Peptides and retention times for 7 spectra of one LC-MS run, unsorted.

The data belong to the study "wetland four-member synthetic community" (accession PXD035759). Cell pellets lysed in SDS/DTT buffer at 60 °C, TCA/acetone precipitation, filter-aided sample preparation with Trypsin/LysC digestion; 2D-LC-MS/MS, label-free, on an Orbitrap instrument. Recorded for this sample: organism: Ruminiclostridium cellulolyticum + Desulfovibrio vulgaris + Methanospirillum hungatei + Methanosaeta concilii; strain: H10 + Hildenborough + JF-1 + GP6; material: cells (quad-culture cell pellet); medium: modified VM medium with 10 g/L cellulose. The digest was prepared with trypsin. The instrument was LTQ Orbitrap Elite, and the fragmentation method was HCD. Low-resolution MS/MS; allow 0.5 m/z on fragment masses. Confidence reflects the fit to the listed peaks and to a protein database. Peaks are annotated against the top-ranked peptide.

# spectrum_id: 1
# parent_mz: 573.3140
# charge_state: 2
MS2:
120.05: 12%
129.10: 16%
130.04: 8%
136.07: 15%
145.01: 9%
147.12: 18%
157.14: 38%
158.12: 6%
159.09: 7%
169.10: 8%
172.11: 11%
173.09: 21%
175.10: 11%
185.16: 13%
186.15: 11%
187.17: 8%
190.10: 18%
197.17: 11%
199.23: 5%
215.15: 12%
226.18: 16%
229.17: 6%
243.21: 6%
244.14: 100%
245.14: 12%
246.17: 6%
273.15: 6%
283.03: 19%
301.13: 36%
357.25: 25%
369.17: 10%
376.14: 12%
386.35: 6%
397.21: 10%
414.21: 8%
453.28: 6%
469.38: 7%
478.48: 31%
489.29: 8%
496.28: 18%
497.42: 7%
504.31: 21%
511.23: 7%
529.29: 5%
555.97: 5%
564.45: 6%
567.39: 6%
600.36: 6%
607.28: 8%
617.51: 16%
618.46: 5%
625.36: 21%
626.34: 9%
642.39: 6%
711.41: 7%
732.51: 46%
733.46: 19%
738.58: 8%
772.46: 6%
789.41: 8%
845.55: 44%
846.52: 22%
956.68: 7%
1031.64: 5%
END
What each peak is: 147.12 [y1]; 244.14 [y2]; 357.25 [y3]; 504.31 [y4]; 617.51 [y5]; 732.51 [y6]; 845.55 [y7]; 173.09 [b2]; 301.13 [b3]; 414.21 [b4]; 529.29 [b5]; 642.39 [b6]; 789.41 [b7]; 129.10 [y1-H2O]; 226.18 [y2-H2O]; 600.36 [y5-NH3]; 956.68 [y8-NH3]; 478.48 [y8-H2O++]; 283.03 [b3-H2O]; 397.21 [b4-NH3]; 511.23 [b5-H2O]; 625.36 [b6-NH3]; 772.46 [b7-NH3]; 145.01 [a2]; 273.15 [a3]; 386.35 [a4]; 564.45 [p-H2O++]; 120.05 [immonium F]; 618.46 [y5 13C]; 626.34 [b6-NH3 13C]; 733.46 [y6 13C]; 846.52 [y7 13C]
Best hit: DGQLDLFLPK
Certainty: firm
Eluted at 49.7 min

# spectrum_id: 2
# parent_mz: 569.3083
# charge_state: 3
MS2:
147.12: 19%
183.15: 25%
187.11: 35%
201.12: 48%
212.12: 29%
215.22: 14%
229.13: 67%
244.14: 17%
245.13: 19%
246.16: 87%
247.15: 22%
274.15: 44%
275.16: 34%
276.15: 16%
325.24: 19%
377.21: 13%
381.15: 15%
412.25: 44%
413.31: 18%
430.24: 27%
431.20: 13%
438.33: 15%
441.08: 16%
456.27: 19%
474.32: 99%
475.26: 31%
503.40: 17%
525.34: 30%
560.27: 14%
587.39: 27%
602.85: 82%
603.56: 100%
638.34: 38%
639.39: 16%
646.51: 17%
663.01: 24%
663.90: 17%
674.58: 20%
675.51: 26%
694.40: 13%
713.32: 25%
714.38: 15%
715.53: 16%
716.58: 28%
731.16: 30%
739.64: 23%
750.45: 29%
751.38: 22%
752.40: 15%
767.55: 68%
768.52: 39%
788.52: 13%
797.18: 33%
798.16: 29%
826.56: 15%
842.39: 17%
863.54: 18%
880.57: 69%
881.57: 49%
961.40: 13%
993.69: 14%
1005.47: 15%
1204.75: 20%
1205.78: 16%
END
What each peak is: 147.12 [y1]; 275.16 [y3]; 412.25 [y4]; 525.34 [y5]; 638.34 [y6]; 767.55 [y7]; 880.57 [y8]; 441.08 [y8++]; 993.69 [y9]; 1204.75 [y11]; 602.85 [y11++]; 646.51 [y12++]; 739.64 [y14++]; 797.18 [y15++]; 229.13 [b2]; 713.32 [b7]; 826.56 [b8]; 716.58 [b13++]; 187.11 [y2-NH3]; 750.45 [y7-NH3]; 863.54 [y8-NH3]; 201.12 [a2]; 639.39 [y6 13C]; 714.38 [b7 13C]; 768.52 [y7 13C]; 881.57 [y8 13C]; 1205.78 [y11 13C]
Best hit: LDEGSPNIIELIHAGK
Certainty: firm
Eluted at 44.7 min

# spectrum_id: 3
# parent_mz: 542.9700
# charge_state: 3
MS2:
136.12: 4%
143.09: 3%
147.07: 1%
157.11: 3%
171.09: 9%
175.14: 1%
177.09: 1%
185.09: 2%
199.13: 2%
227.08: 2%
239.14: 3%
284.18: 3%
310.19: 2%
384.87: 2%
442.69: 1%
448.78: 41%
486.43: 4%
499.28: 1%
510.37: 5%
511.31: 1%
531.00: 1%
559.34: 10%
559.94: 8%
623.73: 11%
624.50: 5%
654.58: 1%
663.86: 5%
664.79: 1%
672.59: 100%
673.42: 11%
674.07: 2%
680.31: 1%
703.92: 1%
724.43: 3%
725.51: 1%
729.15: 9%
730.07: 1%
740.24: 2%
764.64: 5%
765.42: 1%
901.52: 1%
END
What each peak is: 559.34 [y9++]; 623.73 [y10++]; 672.59 [y11++]; 448.78 [y11+++]; 729.15 [y12++]; 486.43 [y12+++]; 764.64 [y13++]; 171.09 [b2]; 284.18 [b3]; 157.11 [y1-H2O]; 143.09 [a2]; 136.12 [immonium Y]
Best hit: VAIPEGYEIQVRPR
Certainty: firm
Eluted at 32.7 min

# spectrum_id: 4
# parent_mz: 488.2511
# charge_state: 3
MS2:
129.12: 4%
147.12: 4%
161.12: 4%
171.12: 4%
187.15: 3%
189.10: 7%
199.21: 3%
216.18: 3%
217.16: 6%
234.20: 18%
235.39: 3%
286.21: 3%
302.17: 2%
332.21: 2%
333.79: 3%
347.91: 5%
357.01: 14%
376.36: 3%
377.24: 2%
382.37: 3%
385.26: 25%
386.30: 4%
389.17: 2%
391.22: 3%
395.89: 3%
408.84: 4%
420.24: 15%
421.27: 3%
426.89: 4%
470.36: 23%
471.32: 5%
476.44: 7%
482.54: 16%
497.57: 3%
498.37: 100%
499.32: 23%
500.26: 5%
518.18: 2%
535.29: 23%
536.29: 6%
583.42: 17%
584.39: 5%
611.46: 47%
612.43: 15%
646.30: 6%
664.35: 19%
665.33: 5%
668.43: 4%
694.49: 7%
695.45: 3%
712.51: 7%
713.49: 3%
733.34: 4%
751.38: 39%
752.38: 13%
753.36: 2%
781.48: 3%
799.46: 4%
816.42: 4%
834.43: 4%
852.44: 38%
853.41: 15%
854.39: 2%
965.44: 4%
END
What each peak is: 147.12 [y1]; 234.20 [y2]; 420.24 [y4]; 535.29 [y5]; 664.35 [y6]; 751.38 [y7]; 376.36 [y7++]; 852.44 [y8]; 426.89 [y8++]; 965.44 [y9]; 286.21 [b2]; 385.26 [b3]; 498.37 [b4]; 611.46 [b5]; 712.51 [b6]; 357.01 [b6++]; 799.46 [b7]; 216.18 [y2-H2O]; 217.16 [y2-NH3]; 646.30 [y6-H2O]; 733.34 [y7-H2O]; 834.43 [y8-H2O]; 694.49 [b6-H2O]; 781.48 [b7-H2O]; 470.36 [a4]; 583.42 [a5]; 482.54 [p-H2O+++]; 386.30 [b3 13C]; 421.27 [y4 13C]; 499.32 [b4 13C]; 536.29 [y5 13C]; 612.43 [b5 13C]; 665.33 [y6 13C]; 713.49 [b6 13C]; 752.38 [y7 13C]; 853.41 [y8 13C]
Best hit: REVIITSEDGESK
Certainty: firm
Eluted at 14.5 min

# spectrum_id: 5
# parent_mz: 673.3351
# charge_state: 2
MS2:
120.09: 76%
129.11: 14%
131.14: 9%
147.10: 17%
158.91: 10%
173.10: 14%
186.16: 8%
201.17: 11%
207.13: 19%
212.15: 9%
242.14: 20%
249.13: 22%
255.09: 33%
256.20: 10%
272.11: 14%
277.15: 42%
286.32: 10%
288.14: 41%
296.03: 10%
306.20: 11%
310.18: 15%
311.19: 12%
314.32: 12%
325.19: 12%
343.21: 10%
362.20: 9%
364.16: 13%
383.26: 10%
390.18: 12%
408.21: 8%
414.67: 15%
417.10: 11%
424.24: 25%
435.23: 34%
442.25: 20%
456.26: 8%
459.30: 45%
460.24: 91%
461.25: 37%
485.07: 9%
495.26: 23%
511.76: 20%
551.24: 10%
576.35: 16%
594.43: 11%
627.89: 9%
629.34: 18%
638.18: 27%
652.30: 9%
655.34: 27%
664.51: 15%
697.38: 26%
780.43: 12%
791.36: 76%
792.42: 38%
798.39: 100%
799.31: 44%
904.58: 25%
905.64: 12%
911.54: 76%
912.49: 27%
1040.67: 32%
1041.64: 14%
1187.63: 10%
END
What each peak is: 147.10 [y1]; 310.18 [y2]; 495.26 [y4]; 697.38 [y6]; 798.39 [y7]; 911.54 [y8]; 456.26 [y8++]; 1040.67 [y9]; 1187.63 [y10]; 594.43 [y10++]; 306.20 [b3]; 435.23 [b4]; 129.11 [y1-H2O]; 780.43 [y7-H2O]; 288.14 [b3-H2O]; 131.14 [a2]; 664.51 [p-H2O++]; 120.09 [immonium F]; 799.31 [y7 13C]; 912.49 [y8 13C]; 1041.64 [y9 13C]
Best hit: ASFEITSDGKYK
Certainty: firm
Eluted at 20.6 min

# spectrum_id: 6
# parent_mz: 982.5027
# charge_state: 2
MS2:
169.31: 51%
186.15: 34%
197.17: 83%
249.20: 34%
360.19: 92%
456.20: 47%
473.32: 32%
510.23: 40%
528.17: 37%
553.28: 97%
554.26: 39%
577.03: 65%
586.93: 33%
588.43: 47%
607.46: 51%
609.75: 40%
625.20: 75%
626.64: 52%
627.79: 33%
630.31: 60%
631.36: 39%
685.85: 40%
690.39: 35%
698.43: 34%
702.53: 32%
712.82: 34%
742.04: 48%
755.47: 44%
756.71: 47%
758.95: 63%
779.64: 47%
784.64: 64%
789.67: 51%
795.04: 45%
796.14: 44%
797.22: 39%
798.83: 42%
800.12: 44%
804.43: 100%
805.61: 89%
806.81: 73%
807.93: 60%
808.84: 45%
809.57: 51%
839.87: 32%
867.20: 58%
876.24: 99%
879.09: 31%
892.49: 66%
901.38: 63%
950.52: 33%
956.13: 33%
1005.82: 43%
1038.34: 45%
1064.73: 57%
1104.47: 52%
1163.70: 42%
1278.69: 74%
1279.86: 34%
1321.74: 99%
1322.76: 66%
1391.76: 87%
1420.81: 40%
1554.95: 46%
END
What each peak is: 630.31 [y6]; 892.49 [y8]; 1163.70 [y11]; 1278.69 [y12]; 1391.76 [y13]; 1554.95 [y14]; 876.24 [y16++]; 197.17 [b2-NH3]; 186.15 [a2]; 1279.86 [y12 13C]
Best hit: NVPVYLDGTLVYGEEAPK
Certainty: firm
Eluted at 43.9 min

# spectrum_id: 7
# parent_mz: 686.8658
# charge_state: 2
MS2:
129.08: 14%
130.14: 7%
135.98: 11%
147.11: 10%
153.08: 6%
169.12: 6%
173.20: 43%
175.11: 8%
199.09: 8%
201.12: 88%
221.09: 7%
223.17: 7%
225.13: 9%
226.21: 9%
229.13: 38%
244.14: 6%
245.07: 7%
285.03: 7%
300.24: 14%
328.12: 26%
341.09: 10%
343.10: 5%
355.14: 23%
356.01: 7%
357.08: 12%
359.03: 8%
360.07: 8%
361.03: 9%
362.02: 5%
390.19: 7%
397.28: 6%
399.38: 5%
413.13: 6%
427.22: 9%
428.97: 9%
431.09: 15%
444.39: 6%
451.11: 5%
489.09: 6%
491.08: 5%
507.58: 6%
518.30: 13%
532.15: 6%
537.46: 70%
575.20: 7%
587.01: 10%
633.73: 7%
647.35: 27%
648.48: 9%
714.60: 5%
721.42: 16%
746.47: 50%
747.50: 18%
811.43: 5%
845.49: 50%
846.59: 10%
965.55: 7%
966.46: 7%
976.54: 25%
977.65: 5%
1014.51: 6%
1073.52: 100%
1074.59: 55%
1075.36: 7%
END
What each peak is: 175.11 [y1]; 390.19 [y3]; 518.30 [y4]; 647.35 [y5]; 746.47 [y6]; 845.49 [y7]; 976.54 [y8]; 1073.52 [y9]; 537.46 [y9++]; 587.01 [y10++]; 201.12 [b2]; 300.24 [b3]; 397.28 [b4]; 965.55 [b9-H2O]; 173.20 [a2]; 648.48 [y5 13C]; 747.50 [y6 13C]; 846.59 [y7 13C]; 977.65 [y8 13C]; 1074.59 [y9 13C]
Best hit: SLVPMVVEQTNR
Certainty: firm
Eluted at 33.7 min